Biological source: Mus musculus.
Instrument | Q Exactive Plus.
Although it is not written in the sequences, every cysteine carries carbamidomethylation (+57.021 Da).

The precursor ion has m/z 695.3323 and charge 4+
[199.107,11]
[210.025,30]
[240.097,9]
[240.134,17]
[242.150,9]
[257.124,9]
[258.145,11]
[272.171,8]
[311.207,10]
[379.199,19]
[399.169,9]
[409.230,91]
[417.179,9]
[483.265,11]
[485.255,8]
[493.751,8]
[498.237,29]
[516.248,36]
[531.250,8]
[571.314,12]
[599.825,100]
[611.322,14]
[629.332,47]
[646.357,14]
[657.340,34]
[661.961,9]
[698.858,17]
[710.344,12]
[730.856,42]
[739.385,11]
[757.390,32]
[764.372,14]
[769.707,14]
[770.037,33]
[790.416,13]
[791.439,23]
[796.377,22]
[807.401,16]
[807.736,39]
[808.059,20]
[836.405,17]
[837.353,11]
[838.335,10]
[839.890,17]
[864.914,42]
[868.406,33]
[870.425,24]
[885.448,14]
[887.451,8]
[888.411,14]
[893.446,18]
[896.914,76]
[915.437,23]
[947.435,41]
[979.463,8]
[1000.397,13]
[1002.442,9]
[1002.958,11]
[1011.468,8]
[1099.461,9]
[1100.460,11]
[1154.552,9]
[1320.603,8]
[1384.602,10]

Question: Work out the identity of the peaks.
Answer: {"y11++": 599.825, "y3+": 409.230, "y17++": 896.914, "b6+": 629.332, "y13++": 730.856, "y17-CH4SO++": 864.914, "y18++": 947.435, "b5+": 516.248, "y12++": 657.340, "y16++": 868.406, "b7+": 757.390, "b5-H2O+": 498.237, "y18-CH4SO++": 915.437, "y14++": 796.377, "y13-CH4SO++": 698.858, "y16-CH4SO++": 836.405, "y15++": 839.890, "b8+": 885.448, "y14-CH4SO++": 764.372, "b6-H2O+": 611.322, "y10++": 571.314, "b7-H2O+": 739.385, "y19-NH3++": 1002.958, "b2+": 199.107, "b4+": 417.179, "int(QQ)": 257.124, "int(LQ)": 242.150, "b4-H2O+": 399.169, "y2+": 272.171, "y14+++": 531.250, "y19++": 1011.468, "y19-CH4SO++": 979.463}

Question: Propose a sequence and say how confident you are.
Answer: TPMSVLQQTGGSMM[Oxidation]DGPGPRIPDHPR
Certainty: highly likely, 95%

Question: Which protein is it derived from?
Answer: Serine/arginine repetitive matrix protein 2 (Srrm2, Q8BTI8), residues 2096 to 2121.

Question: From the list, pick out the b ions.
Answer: b2, b4, b5, b6, b7 and b8.

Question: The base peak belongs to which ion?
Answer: The peak at m/z 599.825 belongs to y11++, i.e. the last 11 residues (GPGPRIPDHPR), charge 2+.